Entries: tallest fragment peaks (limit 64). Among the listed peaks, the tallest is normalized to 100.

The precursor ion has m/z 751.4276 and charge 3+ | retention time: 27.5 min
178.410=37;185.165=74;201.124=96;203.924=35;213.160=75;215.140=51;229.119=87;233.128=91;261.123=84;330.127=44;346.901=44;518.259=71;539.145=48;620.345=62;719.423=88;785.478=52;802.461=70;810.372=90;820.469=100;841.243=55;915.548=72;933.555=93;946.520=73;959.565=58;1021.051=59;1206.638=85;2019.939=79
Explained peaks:
820.47,b7
201.12,internal VT
933.56,b8
233.13,internal PY-CO
719.42,b6
1206.64,y10
261.12,internal PY
213.16,b2
185.17,a2
946.52,y8
915.55,b8-H2O
802.46,b7-H2O
620.35,b5
215.14,internal TL
What it could be:
1) VINVH(+57.02)VTLIPYIQTTNELK: 25%
2) (+57.02)-VINVHVTLIPYIQTTNELK: 10%
The fragments leave the site open.
Precursor neutral mass: 2251.261 Da

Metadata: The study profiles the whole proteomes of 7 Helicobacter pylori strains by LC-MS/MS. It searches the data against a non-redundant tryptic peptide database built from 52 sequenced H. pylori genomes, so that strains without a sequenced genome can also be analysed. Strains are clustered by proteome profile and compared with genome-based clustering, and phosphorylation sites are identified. Experimental condition: organism: Helicobacter pylori. For digestion, trypsin was used.